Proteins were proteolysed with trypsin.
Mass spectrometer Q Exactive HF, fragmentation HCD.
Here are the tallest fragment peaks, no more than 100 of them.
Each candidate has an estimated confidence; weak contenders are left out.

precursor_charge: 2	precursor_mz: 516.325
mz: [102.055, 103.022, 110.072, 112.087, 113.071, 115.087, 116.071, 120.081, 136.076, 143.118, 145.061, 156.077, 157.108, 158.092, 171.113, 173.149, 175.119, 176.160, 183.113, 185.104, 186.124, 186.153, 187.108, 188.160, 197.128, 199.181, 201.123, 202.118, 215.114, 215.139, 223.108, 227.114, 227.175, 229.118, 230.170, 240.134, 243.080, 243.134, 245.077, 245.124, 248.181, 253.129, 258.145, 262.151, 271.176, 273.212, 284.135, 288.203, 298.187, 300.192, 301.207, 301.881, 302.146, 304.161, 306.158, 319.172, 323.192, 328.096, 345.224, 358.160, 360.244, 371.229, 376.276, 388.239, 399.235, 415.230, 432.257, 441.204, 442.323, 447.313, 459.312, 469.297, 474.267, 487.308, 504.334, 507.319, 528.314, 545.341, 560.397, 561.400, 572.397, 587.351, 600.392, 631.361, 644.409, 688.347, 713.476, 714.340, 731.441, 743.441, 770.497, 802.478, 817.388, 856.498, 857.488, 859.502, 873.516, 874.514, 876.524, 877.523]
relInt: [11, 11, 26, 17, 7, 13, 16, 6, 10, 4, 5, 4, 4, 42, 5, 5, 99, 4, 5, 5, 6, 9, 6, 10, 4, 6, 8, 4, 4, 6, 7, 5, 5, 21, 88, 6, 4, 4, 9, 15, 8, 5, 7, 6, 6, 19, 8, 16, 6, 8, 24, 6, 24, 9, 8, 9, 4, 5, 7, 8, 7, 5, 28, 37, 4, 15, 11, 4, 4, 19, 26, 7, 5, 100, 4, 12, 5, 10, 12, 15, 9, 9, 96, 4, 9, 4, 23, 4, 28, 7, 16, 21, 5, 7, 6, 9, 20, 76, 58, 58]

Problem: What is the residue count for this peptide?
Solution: 8 residues.

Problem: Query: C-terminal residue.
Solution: Arginine, symbol R.

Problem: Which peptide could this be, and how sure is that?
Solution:
1) (tmt)-ASVLLGSR (prob. 99%)

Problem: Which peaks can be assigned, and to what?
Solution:
- 175.119: y1 +R
- 262.151: y2 +S
- 319.172: y3 +G
- 432.257: y4 +L
- 545.341: y5 +L
- 644.409: y6 +V
- 731.441: y7 +S
- 301.207: b1 +(tmt)-A
- 388.239: b2 +S
- 487.308: b3 +V
- 600.392: b4 +L
- 713.476: b5 +L
- 770.497: b6 +G
- 157.108: y1-H2O
- 158.092: y1-NH3
- 245.124: y2-NH3
- 302.146: y3-NH3
- 415.230: y4-NH3
- 528.314: y5-NH3
- 469.297: b3-H2O
- 273.212: a1
- 360.244: a2
- 459.312: a3
- 572.397: a4
- 507.319: parent-H2O 2+
- 143.118: internal LG-CO
- 145.061: internal GS
- 171.113: internal LG
- 187.108: internal SV
- 199.181: internal LL-CO
- 227.175: internal LL
- 240.134: internal LGS-H2O
- 258.145: internal LGS
- 300.192: internal SVL
- 371.229: internal LLGS
- 112.087: immonium R-NH3
- 230.170: tag ion

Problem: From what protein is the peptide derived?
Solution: Nuclear pore complex protein Nup93 (Nup93, Q8BJ71), residues 60 to 67.